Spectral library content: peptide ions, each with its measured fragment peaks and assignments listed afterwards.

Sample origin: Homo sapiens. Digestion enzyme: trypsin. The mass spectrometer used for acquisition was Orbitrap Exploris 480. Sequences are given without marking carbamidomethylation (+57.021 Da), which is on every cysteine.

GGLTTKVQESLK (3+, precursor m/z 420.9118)
102.055=8 = imm. E, 103.022=15, 104.053=9, 110.072=7, 115.050=12 = b2
116.071=5, 120.081=68, 129.103=45 = y1-18, 130.087=11 = y1-17, 133.044=6
134.994=10, 136.077=11, 143.118=15, 147.113=19 = y1, 150.989=5
160.043=11, 166.087=7, 175.109=5, 176.020=7, 178.054=28
179.053=6, 181.098=25, 187.146=6, 201.125=5, 207.114=5
209.093=28, 210.026=100, 215.142=5, 228.135=8 = b3, 230.095=5
230.152=6, 235.111=6, 244.158=6, 316.163=8, 324.218=17
335.217=10, 338.187=5, 347.231=5 = y3, 381.216=5, 395.900=15
401.017=11, 402.260=44, 403.258=7, 411.711=4, 414.909=7 = precursor-18^3
416.253=18 = y7^2, 466.777=28 = y8^2, 476.274=5 = y4, 486.283=5, 508.298=7 = y9-18^2
517.301=86 = y9^2, 522.288=8, 522.800=5, 564.837=5 = y10-18^2, 573.844=11 = y10^2
604.333=11 = y5, 613.300=39, 631.319=8, 637.328=6, 692.364=13
703.402=25 = y6, 708.363=6, 709.368=6, 831.498=14 = y7
Confidence: 99%